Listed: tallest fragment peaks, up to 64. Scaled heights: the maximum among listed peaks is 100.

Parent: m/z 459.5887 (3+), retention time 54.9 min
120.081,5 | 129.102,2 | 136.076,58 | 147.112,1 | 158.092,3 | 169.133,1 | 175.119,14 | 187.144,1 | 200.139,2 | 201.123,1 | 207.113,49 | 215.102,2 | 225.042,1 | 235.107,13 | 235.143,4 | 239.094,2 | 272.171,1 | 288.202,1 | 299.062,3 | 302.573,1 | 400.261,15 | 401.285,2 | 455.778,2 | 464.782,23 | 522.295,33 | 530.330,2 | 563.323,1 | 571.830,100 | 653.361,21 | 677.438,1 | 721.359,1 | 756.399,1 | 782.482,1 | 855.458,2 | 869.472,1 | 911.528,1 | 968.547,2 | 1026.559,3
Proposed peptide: AYVDELRELIR
Estimated probability: 0.99
PTMs: none | Share of listed intensity explained: 91% | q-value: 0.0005 | From protein: Aspartyl/glutamyl-tRNA(Asn/Gln) amidotransferase subunit B (gatB, Q0RDI4) | Neutral mass: 1375.744 Da | Order taken from the database: L6-R7
Annotated peaks: y9++ at 571.830; immonium Y at 136.076; a2 at 207.113; y8++ at 522.295; y7++ at 464.782; y10++ at 653.361; y6++ at 400.261; y1 at 175.119; b2 at 235.107; y8-NH3 at 1026.559; y1-NH3 at 158.092; int(VD) at 215.102; y3 at 401.285; y7-H2O++ at 455.778; y4 at 530.330; y6-NH3 at 782.482; y2 at 288.202; y7-NH3 at 911.528

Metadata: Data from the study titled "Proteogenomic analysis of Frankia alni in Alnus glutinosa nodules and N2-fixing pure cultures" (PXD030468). Source species: Frankia alni. Experimental condition: strain: ACN14a. Protein cleavage by trypsin. Instrument | Q Exactive HF.